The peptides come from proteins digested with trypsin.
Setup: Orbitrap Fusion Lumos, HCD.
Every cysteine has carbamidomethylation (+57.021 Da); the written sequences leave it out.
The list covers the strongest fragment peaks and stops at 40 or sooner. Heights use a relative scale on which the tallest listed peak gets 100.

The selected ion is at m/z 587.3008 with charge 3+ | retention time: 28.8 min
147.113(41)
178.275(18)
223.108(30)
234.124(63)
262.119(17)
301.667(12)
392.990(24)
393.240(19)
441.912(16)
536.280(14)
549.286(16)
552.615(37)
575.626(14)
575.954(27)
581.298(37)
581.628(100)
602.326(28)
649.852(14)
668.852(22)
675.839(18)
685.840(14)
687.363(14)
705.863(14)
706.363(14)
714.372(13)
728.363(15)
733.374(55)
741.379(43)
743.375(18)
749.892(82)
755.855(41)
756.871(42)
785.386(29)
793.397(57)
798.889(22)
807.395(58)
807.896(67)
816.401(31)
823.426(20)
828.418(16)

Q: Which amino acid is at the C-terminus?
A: Lysine, i.e. K.

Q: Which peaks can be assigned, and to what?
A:
147.113	y1 +K
649.852	y11++
714.372	y12++ +E
749.892	y13++ +A
823.426	y14++ +F
549.286	y14+++
262.119	b2 +NF
728.363	b12++
756.871	b13++ +G
807.395	b14++ +T
705.863	y12-NH3++
741.379	y13-NH3++
798.889	b14-NH3++
234.124	a2
581.298	prec-H2O+++
581.628	prec-NH3+++
706.363	y12-NH3++ 13C
807.896	b14++ 13C

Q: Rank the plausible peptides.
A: NFAELARRGYYNGTK
Match probability: 99%
Close rivals: nothing close